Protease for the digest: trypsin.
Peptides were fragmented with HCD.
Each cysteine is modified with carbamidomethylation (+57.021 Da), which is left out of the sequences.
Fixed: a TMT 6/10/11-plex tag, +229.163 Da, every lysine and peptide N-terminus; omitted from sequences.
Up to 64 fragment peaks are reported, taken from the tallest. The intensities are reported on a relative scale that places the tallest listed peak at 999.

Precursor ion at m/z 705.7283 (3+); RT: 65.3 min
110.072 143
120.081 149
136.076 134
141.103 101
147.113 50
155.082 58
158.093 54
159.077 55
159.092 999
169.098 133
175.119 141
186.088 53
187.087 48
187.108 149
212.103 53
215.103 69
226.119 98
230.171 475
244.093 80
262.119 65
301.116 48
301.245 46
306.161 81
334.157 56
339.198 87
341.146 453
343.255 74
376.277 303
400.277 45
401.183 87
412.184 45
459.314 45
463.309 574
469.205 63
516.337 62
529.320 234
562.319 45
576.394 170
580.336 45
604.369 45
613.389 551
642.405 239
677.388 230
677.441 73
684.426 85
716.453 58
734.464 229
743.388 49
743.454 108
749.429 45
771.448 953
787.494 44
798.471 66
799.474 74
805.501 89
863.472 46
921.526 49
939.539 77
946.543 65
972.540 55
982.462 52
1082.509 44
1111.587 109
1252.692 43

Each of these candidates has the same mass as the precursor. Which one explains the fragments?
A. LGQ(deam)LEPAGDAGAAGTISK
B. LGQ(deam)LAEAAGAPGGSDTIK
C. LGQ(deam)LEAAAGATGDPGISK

A. Matches among the b and y ions: 13 for A, 5 for B and 8 for C.

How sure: 99%
Peak identities: {"PAG internal": 226.119, "cleaved tag": 230.171, "AGD internal": 244.093, "GDAG internal": 301.116, "PAGD internal": 341.146, "b1": 343.255, "y1": 376.277, "b2": 400.277, "PAGDA internal": 412.184, "y2": 463.309, "PAGDAG internal": 469.205, "b3": 529.320, "y3": 576.394, "b4": 642.405, "y4": 677.441, "y5-H2O": 716.453, "y5": 734.464, "a5": 743.454, "b5": 771.448, "y6-H2O": 787.494, "y6": 805.501, "b7-H2O": 921.526, "b7": 939.539, "b9": 1111.587}